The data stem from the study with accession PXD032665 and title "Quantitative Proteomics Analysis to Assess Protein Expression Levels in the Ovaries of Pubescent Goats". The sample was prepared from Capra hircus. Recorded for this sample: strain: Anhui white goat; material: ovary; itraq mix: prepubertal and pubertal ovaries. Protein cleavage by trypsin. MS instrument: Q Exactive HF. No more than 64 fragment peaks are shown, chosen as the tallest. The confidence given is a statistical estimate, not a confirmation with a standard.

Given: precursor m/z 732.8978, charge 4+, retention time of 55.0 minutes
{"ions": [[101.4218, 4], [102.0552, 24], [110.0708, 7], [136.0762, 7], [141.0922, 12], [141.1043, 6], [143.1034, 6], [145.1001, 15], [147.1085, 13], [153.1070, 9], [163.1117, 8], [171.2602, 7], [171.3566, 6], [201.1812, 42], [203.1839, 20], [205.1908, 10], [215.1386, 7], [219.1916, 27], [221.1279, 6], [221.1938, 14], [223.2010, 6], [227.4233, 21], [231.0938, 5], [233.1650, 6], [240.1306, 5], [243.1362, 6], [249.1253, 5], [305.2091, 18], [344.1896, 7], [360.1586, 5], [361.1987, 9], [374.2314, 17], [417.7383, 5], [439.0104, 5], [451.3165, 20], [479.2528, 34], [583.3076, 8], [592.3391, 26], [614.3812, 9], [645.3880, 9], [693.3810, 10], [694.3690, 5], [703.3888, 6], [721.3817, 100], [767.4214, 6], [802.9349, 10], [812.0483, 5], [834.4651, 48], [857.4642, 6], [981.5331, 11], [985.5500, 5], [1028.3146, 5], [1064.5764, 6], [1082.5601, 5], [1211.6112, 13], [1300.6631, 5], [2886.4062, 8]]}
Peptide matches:
  (itraq8)-C(pam)LELFTELAEDK(itraq8)ENYK(itraq8) [strong]
Modifications: an iTRAQ 8-plex tag on the N-terminus, propionamide on C1, an iTRAQ 8-plex tag on K12 and an iTRAQ 8-plex tag on K16; Elemental formula: C110[13C]21H210N29[15N]3O40S; Calculated mass: 2927.5718 Da; Matched intensity: 49%; Bonds covered: 12 of 15
Peaks accounted for: 451.3165 is y1, 614.3812 is y2, 857.4642 is y4, 645.3880 is y5^2+, 767.4214 is y7^2+, 802.9349 is y8^2+, 479.2528 is b1, 592.3391 is b2, 721.3817 is b3, 834.4651 is b4, 981.5331 is b5, 1211.6112 is b7, 1064.5764 is b6-H2O, 693.3810 is a3, 102.0552 is immonium E, 136.0762 is immonium Y, 305.2091 is whole tag